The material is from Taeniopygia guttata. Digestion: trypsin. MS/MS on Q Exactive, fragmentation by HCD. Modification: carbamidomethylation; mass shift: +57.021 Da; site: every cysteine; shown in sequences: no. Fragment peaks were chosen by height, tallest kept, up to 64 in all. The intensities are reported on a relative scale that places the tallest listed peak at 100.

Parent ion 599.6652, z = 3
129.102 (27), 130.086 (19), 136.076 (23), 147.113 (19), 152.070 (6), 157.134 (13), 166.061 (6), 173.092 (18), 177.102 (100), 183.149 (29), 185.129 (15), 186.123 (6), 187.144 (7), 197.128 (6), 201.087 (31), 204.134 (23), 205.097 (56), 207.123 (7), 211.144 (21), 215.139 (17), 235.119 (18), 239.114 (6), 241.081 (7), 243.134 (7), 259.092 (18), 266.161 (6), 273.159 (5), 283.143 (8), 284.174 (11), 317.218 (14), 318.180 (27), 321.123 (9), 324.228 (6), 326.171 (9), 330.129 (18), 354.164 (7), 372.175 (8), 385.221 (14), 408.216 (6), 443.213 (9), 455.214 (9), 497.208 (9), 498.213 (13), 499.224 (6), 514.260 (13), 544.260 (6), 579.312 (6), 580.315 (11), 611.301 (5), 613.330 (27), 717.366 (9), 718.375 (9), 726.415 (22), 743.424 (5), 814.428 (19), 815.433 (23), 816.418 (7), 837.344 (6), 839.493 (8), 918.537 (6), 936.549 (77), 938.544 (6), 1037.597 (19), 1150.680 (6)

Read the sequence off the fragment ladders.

With a charge of 3+, the precursor at m/z 599.6652 amounts to 1795.974 Da as a neutral molecule.

y ladder as read from the C-terminus, with water plus a proton (19.018) as the base:
y1 147.113: +128.095 = K
y2 284.174: +137.061 = H
y3 385.221: +101.047 = T
y4 514.260: +129.039 = E
y5 613.330: +99.070 = V
y6 726.415: +113.085 = L/I
y7 839.493: +113.078 = L/I
y8 936.549: +97.056 = P
y9 1037.597: +101.048 = T
y10 1150.680: +113.083 = L/I
Spacing between the final y ion and MH+: 646.30 = a gap, not read here

Stepping through the b ions from the N-terminus, beginning from a proton (1.007):
b2 205.097: +204.090 = a mass that would fit F + G
b3 318.180: +113.083 = L/I

Joining the ladders at b 318.180 and y 1150.680: 329.13 = a gap, not read here

From these steps alone: [204.090]L[329.13]LTPLLVETHK. Each L may be isoleucine.

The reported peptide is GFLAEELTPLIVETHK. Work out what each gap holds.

204.090: GF, 204.090 by calculation
329.13: AEE, 329.122 by calculation
Peptide mass: 1795.972 Da (calculated).

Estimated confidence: near certain
Peak identities:
129.10 → y1-H2O
130.09 → y1-NH3
147.11 → y1
157.13 → int. LA-CO
173.09 → int. AE-CO
177.10 → a2
183.15 → int. PL-CO
185.13 → int. LA
187.14 → int. LT-CO
197.13 → int. LT-H2O
201.09 → int. AE
205.10 → b2
211.14 → int. PL
215.14 → int. LT
239.11 → int. TH
241.08 → int. EE-H2O
243.13 → int. EL
259.09 → int. EE
266.16 → y2-H2O
284.17 → y2
318.18 → b3
324.23 → int. PLI
330.13 → int. AEE
354.16 → int. EEL-H2O
372.18 → int. EEL
385.22 → y3
443.21 → int. LAEE
514.26 → y4
613.33 → y5
726.42 → y6
839.49 → y7
918.54 → y8-H2O
936.55 → y8
1037.60 → y9
1150.68 → y10